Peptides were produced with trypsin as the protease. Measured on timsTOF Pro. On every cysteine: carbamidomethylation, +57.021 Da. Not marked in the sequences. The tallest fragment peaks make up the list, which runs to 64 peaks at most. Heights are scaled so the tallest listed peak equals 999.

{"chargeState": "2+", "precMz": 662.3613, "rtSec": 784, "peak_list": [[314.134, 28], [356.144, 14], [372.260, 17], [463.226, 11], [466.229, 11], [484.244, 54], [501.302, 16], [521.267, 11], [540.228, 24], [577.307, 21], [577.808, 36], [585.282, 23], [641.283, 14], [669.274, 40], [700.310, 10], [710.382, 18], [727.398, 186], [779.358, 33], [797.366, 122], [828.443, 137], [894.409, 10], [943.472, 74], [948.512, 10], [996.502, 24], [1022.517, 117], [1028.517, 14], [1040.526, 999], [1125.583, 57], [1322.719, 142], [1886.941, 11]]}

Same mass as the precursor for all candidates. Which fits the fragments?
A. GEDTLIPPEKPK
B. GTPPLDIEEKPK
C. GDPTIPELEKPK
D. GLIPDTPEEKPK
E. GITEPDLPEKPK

D - GLIPDTPEEKPK.

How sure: very high, 99%
Explained peaks:
314.13,internal PDT
356.14,internal PEE
372.26,y3
501.30,y4
540.23,internal PDTPE
577.31,y10^2+
669.27,internal PDTPEE
727.40,y6
828.44,y7
943.47,y8
1022.52,y9-H2O
1040.53,y9